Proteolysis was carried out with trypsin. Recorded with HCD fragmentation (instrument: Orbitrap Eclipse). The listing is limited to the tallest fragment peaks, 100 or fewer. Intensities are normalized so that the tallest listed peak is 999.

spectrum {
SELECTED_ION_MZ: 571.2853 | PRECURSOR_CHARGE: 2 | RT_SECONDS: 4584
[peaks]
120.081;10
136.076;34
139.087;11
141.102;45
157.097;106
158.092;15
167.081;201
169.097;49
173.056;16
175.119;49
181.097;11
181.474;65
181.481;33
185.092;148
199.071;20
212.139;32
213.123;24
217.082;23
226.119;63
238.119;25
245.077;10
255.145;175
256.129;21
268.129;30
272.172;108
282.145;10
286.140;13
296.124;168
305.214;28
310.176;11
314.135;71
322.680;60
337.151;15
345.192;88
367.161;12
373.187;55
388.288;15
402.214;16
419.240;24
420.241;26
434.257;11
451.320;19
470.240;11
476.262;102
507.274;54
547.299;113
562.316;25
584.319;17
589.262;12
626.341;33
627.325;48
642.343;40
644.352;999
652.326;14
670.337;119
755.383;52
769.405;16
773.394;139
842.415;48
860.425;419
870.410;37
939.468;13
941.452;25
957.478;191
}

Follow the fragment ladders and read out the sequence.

The neutral mass of the precursor (m/z 571.2853, 2+) is 1140.556 Da.

y series, C-terminal end first, starting from the mass of water plus a proton (19.018):
y1 175.119: +156.101 = R
y2 272.172: +97.053 = P
y3 419.240: +147.068 = F
y4 476.262: +57.022 = G
y5 547.299: +71.037 = A
y6 644.352: +97.053 = P
y7 773.394: +129.042 = E
y8 860.425: +87.031 = S
y9 957.478: +97.053 = P
Last y ion to whole peptide (MH+): 184.09 = a gap consistent with P + S

b ladder (N-terminus first), start = proton (1.007):
b2 185.092: +184.085 = a gap consistent with P + S
b3 282.145: +97.053 = P

Reading, N- to C-terminus: <gap 184.085>PSEPAGFPR (unresolved stretches are given as masses).

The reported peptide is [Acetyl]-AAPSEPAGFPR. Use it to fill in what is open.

- [Acetyl]-AA: calculated 184.085, observed 184.085
Total: 1140.556 Da calculated, 1140.556 Da from the precursor.

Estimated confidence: confident, 99%
Peak assignments: 175.119 -> y1; 272.172 -> y2; 419.240 -> y3; 476.262 -> y4; 547.299 -> y5; 644.352 -> y6; 322.680 -> y6(2+); 773.394 -> y7; 860.425 -> y8; 957.478 -> y9; 185.092 -> b2; 282.145 -> b3; 158.092 -> y1-NH3; 255.145 -> y2-NH3; 402.214 -> y3-NH3; 627.325 -> y6-NH3; 755.383 -> y7-H2O; 842.415 -> y8-H2O; 939.468 -> y9-H2O; 470.240 -> y9-H2O(2+); 167.081 -> b2-H2O; 157.097 -> a2; 141.102 -> AP-CO internal; 169.097 -> AP internal; 199.071 -> SE-H2O internal; 217.082 -> SE internal; 226.119 -> PAG internal; 238.119 -> APS-H2O internal; 256.129 -> APS internal; 296.124 -> PSE-H2O internal; 314.135 -> PSE internal; 373.187 -> PAGF internal; 120.081 -> immonium F